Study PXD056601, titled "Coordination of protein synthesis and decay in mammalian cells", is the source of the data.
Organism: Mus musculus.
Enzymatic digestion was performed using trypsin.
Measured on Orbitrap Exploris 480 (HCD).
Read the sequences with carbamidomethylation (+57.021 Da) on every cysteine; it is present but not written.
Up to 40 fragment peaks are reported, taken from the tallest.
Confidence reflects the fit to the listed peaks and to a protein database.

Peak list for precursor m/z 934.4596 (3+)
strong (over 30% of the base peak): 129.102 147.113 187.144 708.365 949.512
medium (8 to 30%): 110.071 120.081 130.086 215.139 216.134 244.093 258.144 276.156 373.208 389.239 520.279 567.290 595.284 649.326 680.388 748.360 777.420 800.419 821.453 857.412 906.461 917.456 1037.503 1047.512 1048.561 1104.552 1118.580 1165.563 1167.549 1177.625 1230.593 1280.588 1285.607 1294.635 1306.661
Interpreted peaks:
- y1, 147.11
- y2, 276.16
- y3, 389.24
- y4, 520.28
- y5, 649.33
- y6, 777.42
- y7, 906.46
- y8, 1037.50
- y9, 1165.56
- y10, 1280.59
- y12++, 748.36
- y17++, 1047.51
- b2, 215.14
- b5, 595.28
- b6, 708.37
- b7, 821.45
- b8, 949.51
- b10, 1177.63
- b11, 1306.66
- y1-H2O, 129.10
- y1-NH3, 130.09
- y2-H2O, 258.14
- y21-NH3++, 1285.61
- a2, 187.14
- a5, 567.29
- SK internal, 216.13
- QD internal, 244.09
- imm(H), 110.07
First choice: TIQDHLLQVEESKDQMEKEMLEK (99%)
Mods: none; Precursor mass error: -1.9 ppm; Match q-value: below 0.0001; From protein: Nucleoprotein TPR (Tpr, F6ZDS4); Location: 397-419; Neutral mass: 2800.357 Da; Order not fixed by the main ion series: T1-I2, Q3-H5, V9-E10, S12-K13